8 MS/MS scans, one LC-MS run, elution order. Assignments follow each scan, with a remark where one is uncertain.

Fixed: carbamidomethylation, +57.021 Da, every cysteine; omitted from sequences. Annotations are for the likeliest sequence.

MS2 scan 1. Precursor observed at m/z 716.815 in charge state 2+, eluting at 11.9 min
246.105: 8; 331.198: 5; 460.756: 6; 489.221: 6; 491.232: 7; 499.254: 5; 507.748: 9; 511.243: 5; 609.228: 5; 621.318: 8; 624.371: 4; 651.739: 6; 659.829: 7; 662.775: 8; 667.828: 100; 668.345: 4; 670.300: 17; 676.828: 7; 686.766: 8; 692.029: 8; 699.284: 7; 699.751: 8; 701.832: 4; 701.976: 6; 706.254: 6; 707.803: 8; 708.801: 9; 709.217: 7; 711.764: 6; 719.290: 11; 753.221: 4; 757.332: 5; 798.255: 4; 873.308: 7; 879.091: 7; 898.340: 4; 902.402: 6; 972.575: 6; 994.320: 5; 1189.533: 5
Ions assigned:
y5-H3PO4	489.221
y8-H2O	898.340
b5-H2O	499.254
precursor-H3PO4++	667.828
precursor-H2O++	707.803
Rank 1: KAESTESIGS(ph)SEK (confidence 15%) / KAESTESIGSS(ph)EK (confidence 15%) / KAES(ph)TESIGSSEK (confidence 10%) / KAESTES(ph)IGSSEK (confidence 10%)
Measured neutral mass: 1431.615 Da

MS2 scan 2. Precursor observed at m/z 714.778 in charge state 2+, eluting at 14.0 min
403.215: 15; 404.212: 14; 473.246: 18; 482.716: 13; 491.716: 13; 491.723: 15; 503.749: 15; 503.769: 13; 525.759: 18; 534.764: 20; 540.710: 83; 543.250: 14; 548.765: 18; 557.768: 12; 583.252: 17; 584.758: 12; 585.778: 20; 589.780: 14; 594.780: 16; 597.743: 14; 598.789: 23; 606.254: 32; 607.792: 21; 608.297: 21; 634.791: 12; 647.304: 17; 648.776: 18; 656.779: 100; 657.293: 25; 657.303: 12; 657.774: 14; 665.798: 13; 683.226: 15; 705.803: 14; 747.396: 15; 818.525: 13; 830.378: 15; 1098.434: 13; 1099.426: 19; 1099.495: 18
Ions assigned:
b5	473.246
b7	647.304
y4-H3PO4	403.215
b6-NH3	543.250
b9-H3PO4	830.378
b11-H3PO4	1098.434
b12-H3PO4++	606.254
precursor-H3PO4++	665.798
Rank 1: RGSATSSS(ph)NTS(ph)LT (confidence 35%) / RGSATSSS(ph)NT(ph)SLT (confidence 15%) / RGSATSS(ph)SNTS(ph)LT (confidence 10%) / RGSATS(ph)SSNTS(ph)LT (confidence 10%)
Measured neutral mass: 1427.541 Da

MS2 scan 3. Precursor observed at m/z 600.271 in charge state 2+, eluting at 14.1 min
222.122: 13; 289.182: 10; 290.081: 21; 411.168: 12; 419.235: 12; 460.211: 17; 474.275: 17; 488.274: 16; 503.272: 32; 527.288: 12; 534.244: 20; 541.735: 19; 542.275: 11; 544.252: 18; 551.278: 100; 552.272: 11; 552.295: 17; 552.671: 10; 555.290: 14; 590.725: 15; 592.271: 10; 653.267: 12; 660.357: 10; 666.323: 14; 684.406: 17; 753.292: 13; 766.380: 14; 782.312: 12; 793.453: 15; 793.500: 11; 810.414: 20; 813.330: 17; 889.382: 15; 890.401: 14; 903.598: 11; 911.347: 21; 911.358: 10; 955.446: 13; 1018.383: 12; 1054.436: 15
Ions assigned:
y3	289.182
y6	660.357
b5	653.267
b6	782.312
b7	911.347
b5-H3PO4	555.290
b9-H3PO4	955.446
precursor-H3PO4++	551.278
Rank 1: SRES(ph)LEEAAK (confidence 50%) / S(ph)RESLEEAAK (confidence 50%)
Measured neutral mass: 1198.527 Da

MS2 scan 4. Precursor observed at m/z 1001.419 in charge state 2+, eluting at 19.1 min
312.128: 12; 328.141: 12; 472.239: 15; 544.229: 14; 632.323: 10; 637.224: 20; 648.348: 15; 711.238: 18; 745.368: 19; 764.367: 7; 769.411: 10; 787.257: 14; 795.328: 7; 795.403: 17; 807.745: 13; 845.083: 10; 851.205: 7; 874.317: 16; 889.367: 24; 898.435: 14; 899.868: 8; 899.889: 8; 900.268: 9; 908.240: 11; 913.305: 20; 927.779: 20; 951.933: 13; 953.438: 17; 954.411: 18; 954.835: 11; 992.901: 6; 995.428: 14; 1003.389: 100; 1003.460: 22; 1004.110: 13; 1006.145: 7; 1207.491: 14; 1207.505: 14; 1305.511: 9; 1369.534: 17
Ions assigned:
y9	995.428
y11	1207.505
y17++	889.367
b3	312.128
b8	795.328
y12-NH3	1305.511
precursor-NH3++	992.901
Rank 1: SHSPSSPDPDTPS(ph)PVGDSR (confidence 30%) / SHSPSSPDPDTPSPVGDS(ph)R (confidence 15%) / SHSPSSPDPDT(ph)PSPVGDSR (confidence 10%)
Measured neutral mass: 2000.823 Da

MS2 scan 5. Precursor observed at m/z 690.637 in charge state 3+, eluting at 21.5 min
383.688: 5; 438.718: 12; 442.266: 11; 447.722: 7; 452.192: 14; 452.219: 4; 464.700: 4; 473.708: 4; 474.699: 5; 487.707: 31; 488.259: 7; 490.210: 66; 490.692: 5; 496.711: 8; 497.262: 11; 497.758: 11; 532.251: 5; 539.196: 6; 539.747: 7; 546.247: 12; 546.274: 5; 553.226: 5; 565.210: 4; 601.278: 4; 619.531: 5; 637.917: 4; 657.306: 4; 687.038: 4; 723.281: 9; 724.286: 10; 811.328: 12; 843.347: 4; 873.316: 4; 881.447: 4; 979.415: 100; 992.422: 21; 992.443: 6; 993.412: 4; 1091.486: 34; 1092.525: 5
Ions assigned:
y4	442.266
y6	724.286
y7	811.328
y9	979.415
y9++	490.210
y10++	539.747
b4	539.196
b6	723.281
b9	992.422
b9++	496.711
b10	1091.486
b10++	546.247
y9-H3PO4	881.447
b8-H2O++	452.192
b9-H3PO4++	447.722
b9-H2O++	487.707
b10-H3PO4++	497.262
Rank 1: RS(ph)SQPSPTAVPASDS(ph)PPTK (confidence 35%) / RSS(ph)QPSPTAVPASDS(ph)PPTK (confidence 30%) / RSSQPS(ph)PTAVPASDS(ph)PPTK (confidence 20%)
Measured neutral mass: 2068.889 Da

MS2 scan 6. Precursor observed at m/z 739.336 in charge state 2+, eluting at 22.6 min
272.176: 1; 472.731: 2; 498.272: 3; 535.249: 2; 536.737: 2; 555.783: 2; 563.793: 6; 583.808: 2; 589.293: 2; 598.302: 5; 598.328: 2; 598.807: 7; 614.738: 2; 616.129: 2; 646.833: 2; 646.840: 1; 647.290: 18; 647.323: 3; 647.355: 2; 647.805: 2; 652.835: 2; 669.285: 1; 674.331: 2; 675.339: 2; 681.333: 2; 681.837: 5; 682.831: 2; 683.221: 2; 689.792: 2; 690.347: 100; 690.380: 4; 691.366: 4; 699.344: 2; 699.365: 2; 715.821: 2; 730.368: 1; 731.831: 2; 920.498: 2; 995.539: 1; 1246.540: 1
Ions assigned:
y8	995.539
y8++	498.272
y9++	563.793
y10++	647.290
y10-H3PO4++	598.302
y11-H3PO4++	646.833
precursor-H3PO4++	690.347
y10-H3PO4++ isotope	598.807
Rank 1: SPS(ph)MPENLNRPR (confidence 90%)
Cleavages seen: 3 of 11
Measured neutral mass: 1476.657 Da
Stretches of unproven order: S1-P2, P5-R12

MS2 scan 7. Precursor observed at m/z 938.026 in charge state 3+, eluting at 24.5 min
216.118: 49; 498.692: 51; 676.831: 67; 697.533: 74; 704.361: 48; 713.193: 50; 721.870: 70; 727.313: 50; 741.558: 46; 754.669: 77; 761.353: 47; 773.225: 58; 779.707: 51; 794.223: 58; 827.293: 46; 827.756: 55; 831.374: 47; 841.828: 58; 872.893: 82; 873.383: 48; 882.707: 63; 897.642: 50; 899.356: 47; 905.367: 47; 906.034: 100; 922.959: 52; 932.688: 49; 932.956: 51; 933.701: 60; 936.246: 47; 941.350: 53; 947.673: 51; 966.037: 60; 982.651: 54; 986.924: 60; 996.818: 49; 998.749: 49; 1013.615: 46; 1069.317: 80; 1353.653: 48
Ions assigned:
y8	1069.317
b12++	676.831
y12-NH3++	779.707
precursor-H3PO4+++	905.367
Rank 1: KQQHVISTEEGDMMETNS(ph)T(ph)DDEK (confidence 25%) / KQQHVISTEEGDMMET(ph)NS(ph)TDDEK (confidence 20%) / KQQHVISTEEGDMMET(ph)NST(ph)DDEK (confidence 15%)
Measured neutral mass: 2811.056 Da

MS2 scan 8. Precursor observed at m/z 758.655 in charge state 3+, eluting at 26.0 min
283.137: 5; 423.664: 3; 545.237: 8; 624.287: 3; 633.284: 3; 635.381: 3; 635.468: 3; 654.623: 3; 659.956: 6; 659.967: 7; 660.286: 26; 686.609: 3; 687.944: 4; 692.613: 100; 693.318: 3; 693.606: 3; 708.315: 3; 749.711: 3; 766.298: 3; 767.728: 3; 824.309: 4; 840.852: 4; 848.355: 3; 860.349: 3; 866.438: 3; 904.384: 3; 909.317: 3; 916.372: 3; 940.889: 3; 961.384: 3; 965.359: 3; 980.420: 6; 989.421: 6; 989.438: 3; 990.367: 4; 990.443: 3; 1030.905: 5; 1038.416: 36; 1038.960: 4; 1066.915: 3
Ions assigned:
y13++	766.298
y16++	961.384
y18++	1038.416
y18+++	692.613
y11-H3PO4++	624.287
y15-H3PO4++	848.355
y17-H3PO4++	940.889
y18-H3PO4++	989.421
y19-H3PO4++	1038.960
internal PGQFD	545.237
Rank 1: VVPGQFDDADSSDS(ph)ENRDLK (confidence 35%) / VVPGQFDDADS(ph)SDSENRDLK (confidence 25%) / VVPGQFDDADSS(ph)DSENRDLK (confidence 25%)
Measured neutral mass: 2272.943 Da

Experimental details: This one is from Homo sapiens. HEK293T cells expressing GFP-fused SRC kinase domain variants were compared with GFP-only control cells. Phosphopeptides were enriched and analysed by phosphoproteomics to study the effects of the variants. Experimental condition: strain: HEK293T; material: cell lysate; extract: TiO2 phosphopeptide enrichment. Digestion enzyme: trypsin.